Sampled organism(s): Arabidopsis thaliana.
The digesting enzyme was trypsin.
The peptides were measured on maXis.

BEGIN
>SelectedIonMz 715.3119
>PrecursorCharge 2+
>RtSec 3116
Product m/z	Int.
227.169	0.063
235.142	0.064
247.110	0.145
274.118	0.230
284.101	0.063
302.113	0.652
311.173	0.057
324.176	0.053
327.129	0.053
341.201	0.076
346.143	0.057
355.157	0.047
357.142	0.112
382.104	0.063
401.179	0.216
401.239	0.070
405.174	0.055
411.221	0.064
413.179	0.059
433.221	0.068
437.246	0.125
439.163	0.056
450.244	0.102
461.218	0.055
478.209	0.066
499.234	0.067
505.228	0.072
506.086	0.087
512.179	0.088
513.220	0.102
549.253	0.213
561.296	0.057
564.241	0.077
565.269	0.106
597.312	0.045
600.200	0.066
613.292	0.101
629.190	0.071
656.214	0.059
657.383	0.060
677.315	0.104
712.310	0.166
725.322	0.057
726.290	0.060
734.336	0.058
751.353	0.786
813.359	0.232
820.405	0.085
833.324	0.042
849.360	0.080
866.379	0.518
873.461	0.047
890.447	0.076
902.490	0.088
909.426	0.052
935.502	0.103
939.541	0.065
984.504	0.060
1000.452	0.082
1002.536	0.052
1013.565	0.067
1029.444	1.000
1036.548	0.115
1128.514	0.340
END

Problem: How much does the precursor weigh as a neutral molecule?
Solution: From (m/z − 1.00728) × 2 we get 1428.609 Da.

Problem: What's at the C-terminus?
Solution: It is arginine (R).

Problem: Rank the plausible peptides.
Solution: DWVYDWDFQR, 0.99

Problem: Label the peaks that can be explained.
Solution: y7 = 1029.444, y5 = 751.353, b2 = 302.113, y6 = 866.379, y8 = 1128.514, a2 = 274.118, b3 = 401.179, y4 = 565.269, y3 = 450.244, y6-17 = 849.360, b4 = 564.241, y3-17 = 433.221, b2-18 = 284.101, y5-17 = 734.336

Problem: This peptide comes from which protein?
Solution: T1B9.16 protein (T1B9.16, Q9SFU8), residues 294 to 303 (shared; other genes: 4).

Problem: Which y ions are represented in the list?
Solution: y3, y4, y5, y6, y7 and y8.

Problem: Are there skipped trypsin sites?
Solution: No.